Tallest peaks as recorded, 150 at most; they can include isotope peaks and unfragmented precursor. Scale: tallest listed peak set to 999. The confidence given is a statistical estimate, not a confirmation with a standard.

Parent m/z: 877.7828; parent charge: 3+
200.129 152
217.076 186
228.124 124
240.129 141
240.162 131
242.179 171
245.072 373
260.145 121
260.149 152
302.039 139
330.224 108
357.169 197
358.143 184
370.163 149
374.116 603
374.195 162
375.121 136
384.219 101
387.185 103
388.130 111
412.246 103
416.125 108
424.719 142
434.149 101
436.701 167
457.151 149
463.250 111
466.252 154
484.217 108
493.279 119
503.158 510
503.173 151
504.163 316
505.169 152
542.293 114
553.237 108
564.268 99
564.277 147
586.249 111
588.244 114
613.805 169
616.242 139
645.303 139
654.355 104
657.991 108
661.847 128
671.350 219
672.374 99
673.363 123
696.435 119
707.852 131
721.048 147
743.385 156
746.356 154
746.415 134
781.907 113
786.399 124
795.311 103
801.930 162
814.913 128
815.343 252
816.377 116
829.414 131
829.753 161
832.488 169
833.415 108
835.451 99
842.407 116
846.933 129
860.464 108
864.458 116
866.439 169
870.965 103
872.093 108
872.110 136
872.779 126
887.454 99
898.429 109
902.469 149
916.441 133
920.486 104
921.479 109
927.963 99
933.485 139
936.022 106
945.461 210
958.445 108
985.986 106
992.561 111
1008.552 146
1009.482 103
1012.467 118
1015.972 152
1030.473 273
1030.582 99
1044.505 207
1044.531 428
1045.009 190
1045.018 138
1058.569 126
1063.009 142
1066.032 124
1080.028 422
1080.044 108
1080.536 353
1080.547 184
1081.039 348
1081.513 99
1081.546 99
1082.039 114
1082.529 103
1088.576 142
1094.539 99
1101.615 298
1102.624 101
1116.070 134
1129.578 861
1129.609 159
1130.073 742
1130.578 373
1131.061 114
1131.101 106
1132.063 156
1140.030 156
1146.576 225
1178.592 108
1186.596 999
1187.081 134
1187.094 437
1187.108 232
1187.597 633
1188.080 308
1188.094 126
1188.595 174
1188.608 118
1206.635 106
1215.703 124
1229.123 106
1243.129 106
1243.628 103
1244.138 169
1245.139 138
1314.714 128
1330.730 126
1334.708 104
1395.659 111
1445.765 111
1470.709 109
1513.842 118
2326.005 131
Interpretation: DEEEIKATNPVATERFGTVAVNLQ
Certainty: highly likely
Calculated mass: 2630.3188 Da | Explained intensity: 41% | Backbone bonds with an ion: 15 of 23 | Measured neutral mass: 2630.327 Da | Peptide ends: one end was not made by the enzyme
Peaks accounted for:
245.07 → b2
374.12 → b3
374.20 → y3
375.12 → b3 M+1
503.16 → b4
504.16 → b4 M+1
505.17 → b4 M+2
564.27 → b10(2+)
613.81 → b11(2+)
616.24 → b5
654.36 → int PVATER
833.42 → b15-H2O(2+)
842.41 → b15(2+)
872.11 → parent-NH3(3+)
898.43 → b8-H2O
916.44 → b8
985.99 → b18-H2O(2+)
1008.55 → y19(2+)
1012.47 → b9-H2O
1030.47 → b9
1044.51 → b19(2+)
1045.01 → b19(2+) M+1
1080.03 → b20(2+)
1080.54 → b20(2+) M+1
1081.04 → b20(2+) M+2
1081.55 → b20(2+) M+3
1129.58 → b21(2+)
1129.61 → y21(2+)
1130.07 → b21(2+) M+1
1130.58 → b21(2+) M+2
1186.60 → b22(2+)
1187.09 → b22(2+) M+1
1187.11 → b22(2+) M+1
1187.60 → b22(2+) M+2
1188.09 → b22(2+) M+3
1243.13 → b23(2+)
1243.63 → b23(2+) M+1
1244.14 → b23(2+) M+2
1334.71 → y12

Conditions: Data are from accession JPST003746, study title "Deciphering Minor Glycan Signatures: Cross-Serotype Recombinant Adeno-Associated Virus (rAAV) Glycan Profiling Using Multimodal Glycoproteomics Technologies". The study profiles minor glycan signatures in recombinant adeno-associated virus preparations across serotypes using lectin microarrays and LC-MS/MS glycoproteomics. Runs compare Urtica dioica lectin (UDA) single-step protein-level enrichment with UDA protein/glycopeptide dual enrichment around Asp-N digestion, on vectors of different serotypes including empty capsids. rAAV preparations enriched with Urtica dioica lectin at protein level, optionally Asp-N digested and glycopeptides re-enriched with UDA; LC-MS/MS on timsTOF fleX for glycopeptide identification. Recorded for this sample: organism: adeno-associated virus (recombinant vector); material: purified recombinant AAV vector preparation. Digestion protease: Asp-N. The data come from timsTOF fleX MALDI-2.